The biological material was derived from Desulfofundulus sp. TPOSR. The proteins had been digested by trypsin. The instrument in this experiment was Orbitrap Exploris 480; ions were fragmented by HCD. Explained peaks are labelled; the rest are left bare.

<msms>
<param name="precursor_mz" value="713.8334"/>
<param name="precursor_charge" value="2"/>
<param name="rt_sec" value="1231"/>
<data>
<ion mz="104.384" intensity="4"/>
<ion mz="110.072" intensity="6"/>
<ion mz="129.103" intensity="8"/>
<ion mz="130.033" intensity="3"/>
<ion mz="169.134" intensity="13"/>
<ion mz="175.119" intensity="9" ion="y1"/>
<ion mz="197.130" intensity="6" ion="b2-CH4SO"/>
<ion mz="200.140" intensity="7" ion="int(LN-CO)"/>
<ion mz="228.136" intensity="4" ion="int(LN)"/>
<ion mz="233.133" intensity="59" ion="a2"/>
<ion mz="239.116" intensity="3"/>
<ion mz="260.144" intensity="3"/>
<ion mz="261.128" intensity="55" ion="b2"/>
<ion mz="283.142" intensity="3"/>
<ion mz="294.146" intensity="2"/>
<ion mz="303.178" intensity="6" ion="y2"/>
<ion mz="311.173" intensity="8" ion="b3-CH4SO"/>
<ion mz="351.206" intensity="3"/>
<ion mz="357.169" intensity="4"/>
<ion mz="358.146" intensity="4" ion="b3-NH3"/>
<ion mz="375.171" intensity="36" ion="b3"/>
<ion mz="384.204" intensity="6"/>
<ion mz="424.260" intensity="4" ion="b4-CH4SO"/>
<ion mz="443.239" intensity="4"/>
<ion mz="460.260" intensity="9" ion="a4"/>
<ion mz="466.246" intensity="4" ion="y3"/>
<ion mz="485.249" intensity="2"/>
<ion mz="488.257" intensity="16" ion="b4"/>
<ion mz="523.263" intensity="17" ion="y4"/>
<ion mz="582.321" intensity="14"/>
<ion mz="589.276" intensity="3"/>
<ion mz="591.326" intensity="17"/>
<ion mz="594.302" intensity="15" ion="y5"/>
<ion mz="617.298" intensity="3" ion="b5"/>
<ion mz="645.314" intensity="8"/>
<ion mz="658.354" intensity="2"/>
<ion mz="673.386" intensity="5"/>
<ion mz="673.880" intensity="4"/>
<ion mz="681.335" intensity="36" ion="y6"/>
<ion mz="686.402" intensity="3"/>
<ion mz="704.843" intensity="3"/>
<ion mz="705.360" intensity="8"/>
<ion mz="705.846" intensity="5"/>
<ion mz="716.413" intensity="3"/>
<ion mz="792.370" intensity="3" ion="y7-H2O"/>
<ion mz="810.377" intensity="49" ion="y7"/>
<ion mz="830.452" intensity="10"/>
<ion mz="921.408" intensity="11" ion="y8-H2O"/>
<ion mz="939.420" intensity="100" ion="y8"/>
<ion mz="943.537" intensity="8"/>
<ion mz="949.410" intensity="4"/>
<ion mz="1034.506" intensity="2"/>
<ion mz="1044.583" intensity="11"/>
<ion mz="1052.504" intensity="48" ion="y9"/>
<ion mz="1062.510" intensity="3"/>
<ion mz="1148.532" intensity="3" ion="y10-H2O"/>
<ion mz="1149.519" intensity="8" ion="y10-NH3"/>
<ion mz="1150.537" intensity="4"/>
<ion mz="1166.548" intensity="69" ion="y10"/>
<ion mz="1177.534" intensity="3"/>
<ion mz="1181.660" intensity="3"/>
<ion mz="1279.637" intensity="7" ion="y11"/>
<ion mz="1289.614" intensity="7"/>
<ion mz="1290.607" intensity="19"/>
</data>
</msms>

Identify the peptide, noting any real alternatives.
M(ox)LNIEESAGYQR 90%